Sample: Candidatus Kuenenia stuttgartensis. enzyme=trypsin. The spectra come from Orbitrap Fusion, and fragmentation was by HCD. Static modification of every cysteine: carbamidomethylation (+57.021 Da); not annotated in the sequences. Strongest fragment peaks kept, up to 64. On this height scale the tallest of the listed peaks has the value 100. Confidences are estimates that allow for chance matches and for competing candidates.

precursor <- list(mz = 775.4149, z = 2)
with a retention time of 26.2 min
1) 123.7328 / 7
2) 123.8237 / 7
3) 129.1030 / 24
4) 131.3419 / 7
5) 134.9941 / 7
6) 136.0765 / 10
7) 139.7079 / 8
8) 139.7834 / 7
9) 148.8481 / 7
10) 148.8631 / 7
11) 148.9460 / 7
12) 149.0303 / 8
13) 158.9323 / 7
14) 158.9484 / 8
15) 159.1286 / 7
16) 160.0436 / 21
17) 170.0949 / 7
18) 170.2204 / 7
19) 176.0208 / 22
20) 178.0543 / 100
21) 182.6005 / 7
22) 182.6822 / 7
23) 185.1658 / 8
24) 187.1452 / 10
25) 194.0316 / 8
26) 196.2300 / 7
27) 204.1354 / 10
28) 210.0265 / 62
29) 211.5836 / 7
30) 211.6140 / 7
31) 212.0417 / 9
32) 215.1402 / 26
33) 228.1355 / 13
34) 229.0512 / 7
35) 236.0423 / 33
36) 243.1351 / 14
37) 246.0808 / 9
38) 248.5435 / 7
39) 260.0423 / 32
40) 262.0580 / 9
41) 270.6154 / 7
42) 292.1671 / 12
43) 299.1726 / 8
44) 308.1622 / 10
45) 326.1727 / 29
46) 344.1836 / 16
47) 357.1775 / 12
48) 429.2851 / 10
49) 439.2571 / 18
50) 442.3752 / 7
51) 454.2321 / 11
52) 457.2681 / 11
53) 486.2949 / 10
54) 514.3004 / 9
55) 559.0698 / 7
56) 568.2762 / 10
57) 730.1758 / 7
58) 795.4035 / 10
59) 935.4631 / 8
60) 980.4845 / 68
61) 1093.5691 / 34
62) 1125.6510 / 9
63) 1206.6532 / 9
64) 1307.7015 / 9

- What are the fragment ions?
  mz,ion
129.1030,y_1-H2O+
136.0765,Imm-Y
204.1354,y_2+
215.1402,a_2+
243.1351,b_2+
299.1726,internal-LGQ
326.1727,b_3-H2O+
344.1836,b_3+
439.2571,b_4-H2O+
454.2321,y_4+
457.2681,b_4+
568.2762,y_5+
795.4035,y_7+
980.4845,y_9+
1093.5691,y_10+
1206.6532,y_11+
1307.7015,y_12+

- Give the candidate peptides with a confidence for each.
  EITLLGQNINSYGK
Confidence: 0.99

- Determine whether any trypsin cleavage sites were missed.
  No site was missed.

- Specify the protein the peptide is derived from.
  tRNA-2-methylthio-N(6)-dimethylallyladenosine synthase (miaB, Q1PZS6, Kuenenia stuttgartiensis), residues 205 to 218.

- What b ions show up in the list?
  b2, b3 and b4.